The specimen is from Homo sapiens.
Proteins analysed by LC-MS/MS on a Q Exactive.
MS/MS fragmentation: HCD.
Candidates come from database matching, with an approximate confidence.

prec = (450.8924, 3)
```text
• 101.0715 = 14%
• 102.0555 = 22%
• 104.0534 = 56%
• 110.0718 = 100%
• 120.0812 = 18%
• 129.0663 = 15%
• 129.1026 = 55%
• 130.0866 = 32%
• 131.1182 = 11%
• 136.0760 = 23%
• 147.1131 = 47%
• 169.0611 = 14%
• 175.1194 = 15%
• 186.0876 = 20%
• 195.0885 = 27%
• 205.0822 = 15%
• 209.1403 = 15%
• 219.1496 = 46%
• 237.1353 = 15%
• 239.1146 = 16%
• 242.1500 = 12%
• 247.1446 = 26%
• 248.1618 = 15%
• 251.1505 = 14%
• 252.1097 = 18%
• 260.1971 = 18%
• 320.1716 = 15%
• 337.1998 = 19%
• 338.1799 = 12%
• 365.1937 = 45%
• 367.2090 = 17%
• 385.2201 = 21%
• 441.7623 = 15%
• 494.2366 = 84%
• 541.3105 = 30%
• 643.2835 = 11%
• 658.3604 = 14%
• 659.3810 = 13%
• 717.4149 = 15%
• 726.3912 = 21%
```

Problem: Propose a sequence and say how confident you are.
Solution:
1) HGGIEMGQGVHTK	0.99

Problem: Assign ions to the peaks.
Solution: 110.0718 imm(H) | 494.2366 b5 | 104.0534 imm(M) | 129.1026 y1-H2O | 147.1131 y1 | 365.1937 b4 | 130.0866 y1-NH3 | 541.3105 y5 | 195.0885 b2 | 102.0555 imm(E) | 726.3912 y7 | 385.2201 y3 | 186.0876 internal GQ | 337.1998 a4 | 252.1097 b3 | 367.2090 y3-H2O | 239.1146 internal HT | 209.1403 internal VH-CO | 248.1618 y2 | 237.1353 internal VH | 101.0715 imm(Q)